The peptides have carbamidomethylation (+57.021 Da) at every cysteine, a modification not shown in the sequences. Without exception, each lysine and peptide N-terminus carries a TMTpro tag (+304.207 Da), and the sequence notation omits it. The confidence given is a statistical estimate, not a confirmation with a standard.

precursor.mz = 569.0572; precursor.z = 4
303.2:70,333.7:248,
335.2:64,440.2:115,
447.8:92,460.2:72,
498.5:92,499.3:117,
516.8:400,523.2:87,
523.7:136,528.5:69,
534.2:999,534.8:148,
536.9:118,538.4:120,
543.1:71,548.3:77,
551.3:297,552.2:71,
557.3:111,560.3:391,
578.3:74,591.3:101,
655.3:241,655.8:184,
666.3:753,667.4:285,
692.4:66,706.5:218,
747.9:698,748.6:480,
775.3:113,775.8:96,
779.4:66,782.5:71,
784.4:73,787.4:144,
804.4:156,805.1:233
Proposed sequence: TTAQPHQLQGQLPEHQR (99%)
Mods: only the fixed ones; Chemical formula: C91[13C]7H158N30[15N]2O30; Explained intensity: 46%; Cleavages seen: 9 of 16; Termini: one end was not made by the enzyme; Order not shown by the fragments: T1-A3, P5-Q7, G10-Q11, P13-E14, Q16-R17
Ions assigned: y2 at 303.2; y5 2+ at 333.7; y3 at 440.2; b7 2+ at 534.8; y4-H2O at 551.3; b3-H2O or y14-H2O 3+ at 560.3; b3 at 578.3; b8 2+ at 591.3; b9 2+ at 655.3; y5 at 666.3; b4 at 706.5; b11 2+ at 747.9; y6 at 779.4; y13 2+ at 784.4; b12 2+ at 804.4

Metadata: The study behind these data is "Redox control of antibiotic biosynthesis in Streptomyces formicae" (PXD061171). This sample is of Streptomyces formicae origin. Peptides were generated by digestion with trypsin. The instrument in this experiment was Orbitrap Eclipse; ions were fragmented by CID. The fragment scans are low resolution (about ±0.5 m/z).